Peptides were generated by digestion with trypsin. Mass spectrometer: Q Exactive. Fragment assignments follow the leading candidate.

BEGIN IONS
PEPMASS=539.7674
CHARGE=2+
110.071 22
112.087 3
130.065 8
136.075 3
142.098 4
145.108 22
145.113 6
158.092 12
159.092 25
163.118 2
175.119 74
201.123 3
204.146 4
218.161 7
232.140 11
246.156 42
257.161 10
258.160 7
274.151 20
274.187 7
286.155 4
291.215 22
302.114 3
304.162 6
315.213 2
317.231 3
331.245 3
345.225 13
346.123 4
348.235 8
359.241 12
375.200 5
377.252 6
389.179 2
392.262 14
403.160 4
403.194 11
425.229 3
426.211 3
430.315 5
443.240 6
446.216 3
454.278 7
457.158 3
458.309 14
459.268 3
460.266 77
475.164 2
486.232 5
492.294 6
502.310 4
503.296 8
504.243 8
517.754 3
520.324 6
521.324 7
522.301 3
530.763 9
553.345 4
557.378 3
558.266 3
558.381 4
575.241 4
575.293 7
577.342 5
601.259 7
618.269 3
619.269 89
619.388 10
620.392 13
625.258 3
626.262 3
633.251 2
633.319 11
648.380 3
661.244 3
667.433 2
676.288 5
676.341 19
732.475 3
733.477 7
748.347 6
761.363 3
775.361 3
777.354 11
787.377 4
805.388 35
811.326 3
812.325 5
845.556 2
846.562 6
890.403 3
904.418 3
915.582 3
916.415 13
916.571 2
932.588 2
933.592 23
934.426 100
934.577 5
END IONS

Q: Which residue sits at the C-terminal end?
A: Arginine, written R.

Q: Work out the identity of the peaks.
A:
  175.119 y1 +R
  274.187 y2 +V
  460.266 y3 +W
  575.293 y4 +D
  676.341 y5 +T
  805.388 y6 +E
  274.151 b1 +[iTRAQ4plex]-E
  403.194 b2 +E
  504.243 b3 +T
  619.269 b4 +D
  904.418 b6 +WV
  158.092 y1-NH3
  257.161 y2-NH3
  443.240 y3-NH3
  558.266 y4-NH3
  787.377 y6-H2O
  486.232 b3-H2O
  601.259 b4-H2O
  246.156 a1
  375.200 a2
  530.763 p-H2O²⁺
  258.160 int. WV-CO
  286.155 int. WV
  302.114 int. DW
  346.123 int. ETD
  403.160 int. TDW
  112.087 immonium R-NH3
  159.092 immonium W
  145.108 cleaved tag

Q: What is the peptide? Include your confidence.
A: [iTRAQ4plex]-EETDWVR (high)